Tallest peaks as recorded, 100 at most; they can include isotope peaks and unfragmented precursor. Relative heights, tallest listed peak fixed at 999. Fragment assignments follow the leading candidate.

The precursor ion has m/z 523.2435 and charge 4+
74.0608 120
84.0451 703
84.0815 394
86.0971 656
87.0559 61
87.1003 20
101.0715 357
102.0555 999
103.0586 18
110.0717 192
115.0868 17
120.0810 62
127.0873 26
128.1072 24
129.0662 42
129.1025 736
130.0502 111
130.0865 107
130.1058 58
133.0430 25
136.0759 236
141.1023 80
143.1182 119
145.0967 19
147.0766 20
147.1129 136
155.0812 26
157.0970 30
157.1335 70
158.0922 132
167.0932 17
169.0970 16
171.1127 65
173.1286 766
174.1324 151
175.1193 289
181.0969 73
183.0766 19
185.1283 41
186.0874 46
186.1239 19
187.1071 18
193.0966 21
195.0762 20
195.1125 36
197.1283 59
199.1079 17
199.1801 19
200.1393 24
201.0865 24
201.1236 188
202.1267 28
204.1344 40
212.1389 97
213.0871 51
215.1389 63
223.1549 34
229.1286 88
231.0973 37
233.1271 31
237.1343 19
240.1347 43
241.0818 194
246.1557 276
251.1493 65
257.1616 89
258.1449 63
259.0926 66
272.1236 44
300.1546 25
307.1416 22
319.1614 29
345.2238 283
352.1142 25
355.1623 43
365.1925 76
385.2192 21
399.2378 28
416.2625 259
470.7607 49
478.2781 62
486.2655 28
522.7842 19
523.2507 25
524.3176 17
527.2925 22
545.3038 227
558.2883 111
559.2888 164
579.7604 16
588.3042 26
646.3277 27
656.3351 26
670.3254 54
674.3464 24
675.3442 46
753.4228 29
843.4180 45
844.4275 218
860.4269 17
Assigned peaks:
imm. E-H2O: 84.0451
imm. K-NH3: 84.0815
a1: 101.0715
imm. E: 102.0555
imm. E M+1: 103.0586
b2-H2O 2+: 120.0810
b1: 129.0662
y1-NH3: 158.0922
y1: 175.1193
y2-NH3: 229.1286
b2-NH3: 240.1347
y2: 246.1557
b2: 257.1616
internal-EAV: 300.1546
y3: 345.2238
b3: 385.2192
y4-NH3: 399.2378
y4: 416.2625
y5-H2O: 527.2925
y5: 545.3038
b9 2+: 579.7604
y6-H2O: 656.3351
y6: 674.3464
Proposed sequence: (cam)-AKQEEKEEEEEEEAVAR, probability 85%
Modifications: carbamidomethylation on the N-terminus
Calculated mass: 2088.9447 Da
Share of listed intensity explained: 41%
Bond coverage: 10 of 16
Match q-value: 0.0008
Residues whose order the peaks leave open: E4-E9

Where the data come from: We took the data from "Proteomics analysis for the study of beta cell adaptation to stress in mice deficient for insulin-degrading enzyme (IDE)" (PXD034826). Source organism: Mus musculus. Experimental condition: strain: NOD; material: pancreatic islets. The peptides result from digestion with trypsin. The mass spectrometer used for acquisition was timsTOF. Fragments with a clear isotope pattern were recalculated as singly charged ions.